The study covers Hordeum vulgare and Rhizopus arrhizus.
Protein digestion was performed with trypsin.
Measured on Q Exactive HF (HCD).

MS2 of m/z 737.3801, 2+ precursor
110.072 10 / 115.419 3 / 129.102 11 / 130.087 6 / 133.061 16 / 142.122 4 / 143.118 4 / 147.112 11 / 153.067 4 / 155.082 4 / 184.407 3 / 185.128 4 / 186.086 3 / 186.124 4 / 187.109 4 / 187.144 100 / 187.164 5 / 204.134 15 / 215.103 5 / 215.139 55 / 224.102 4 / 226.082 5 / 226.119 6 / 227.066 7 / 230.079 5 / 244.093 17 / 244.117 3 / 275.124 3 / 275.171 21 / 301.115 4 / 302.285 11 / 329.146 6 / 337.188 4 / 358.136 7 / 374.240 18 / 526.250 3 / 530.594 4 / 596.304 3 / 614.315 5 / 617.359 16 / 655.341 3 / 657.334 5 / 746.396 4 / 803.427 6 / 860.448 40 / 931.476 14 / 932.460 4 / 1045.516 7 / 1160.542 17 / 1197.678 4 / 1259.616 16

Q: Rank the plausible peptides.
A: TIVDNAGGEGSVVAGK
ID confidence: confident, 99%

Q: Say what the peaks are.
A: 129.102 y1-H2O; 130.087 y1-NH3; 147.112 y1; 186.086 internal NA; 186.124 y2-H2O; 187.109 y2-NH3; 187.144 a2; 204.134 y2; 215.103 internal VD; 215.139 b2; 226.082 internal GGE-H2O; 230.079 internal DN; 244.093 internal GGE; 275.171 y3; 301.115 internal DNA; 329.146 internal VDN; 358.136 internal DNAG; 374.240 y4; 526.250 b5-NH3; 596.304 b6-H2O; 614.315 b6; 617.359 y7; 746.396 y8; 803.427 y9; 860.448 y10; 931.476 y11; 1045.516 y12; 1160.542 y13; 1259.616 y14